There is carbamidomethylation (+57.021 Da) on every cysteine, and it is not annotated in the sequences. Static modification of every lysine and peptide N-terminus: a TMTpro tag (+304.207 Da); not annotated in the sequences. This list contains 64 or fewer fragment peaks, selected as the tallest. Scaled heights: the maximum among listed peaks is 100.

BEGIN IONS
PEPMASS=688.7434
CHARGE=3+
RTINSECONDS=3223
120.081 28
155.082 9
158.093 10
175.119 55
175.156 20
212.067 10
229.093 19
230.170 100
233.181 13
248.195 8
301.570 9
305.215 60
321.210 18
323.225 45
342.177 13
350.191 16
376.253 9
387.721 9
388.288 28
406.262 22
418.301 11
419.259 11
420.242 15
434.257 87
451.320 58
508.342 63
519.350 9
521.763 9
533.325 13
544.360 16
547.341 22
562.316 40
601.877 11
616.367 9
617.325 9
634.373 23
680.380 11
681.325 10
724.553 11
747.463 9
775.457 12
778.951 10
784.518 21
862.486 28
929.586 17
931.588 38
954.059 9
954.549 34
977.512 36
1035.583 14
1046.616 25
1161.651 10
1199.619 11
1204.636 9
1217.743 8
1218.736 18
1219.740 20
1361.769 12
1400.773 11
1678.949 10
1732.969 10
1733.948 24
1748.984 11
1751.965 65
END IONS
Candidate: ELSLDDFKGK - secure
Chemical formula: C75[13C]21H157N15[15N]6O27 | Theoretical neutral mass: 2063.2084 Da | Backbone bonds with an ion: 8 of 9 | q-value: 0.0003 | Species: Rattus norvegicus | Precursor neutral mass: 2063.208 Da | Order taken from the database: F7-K8
Peak annotations:
ion	m/z
imm. F	120.08
whole tag	305.22
a1+	406.26
b1+	434.26
y1+	451.32
y2+	508.34
a2+	519.35
y4++	544.36
b2+	547.34
y5++	601.88
b3-H2O+	616.37
b3+	634.37
b4+	747.46
b8++	778.95
b5+	862.49
b6+	977.51

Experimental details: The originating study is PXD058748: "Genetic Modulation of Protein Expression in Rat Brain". Organism(s): Rattus norvegicus. Sample conditions: material: whole brain. Proteolytic enzyme: trypsin. Precursors were fragmented using HCD; instrument: Orbitrap Fusion.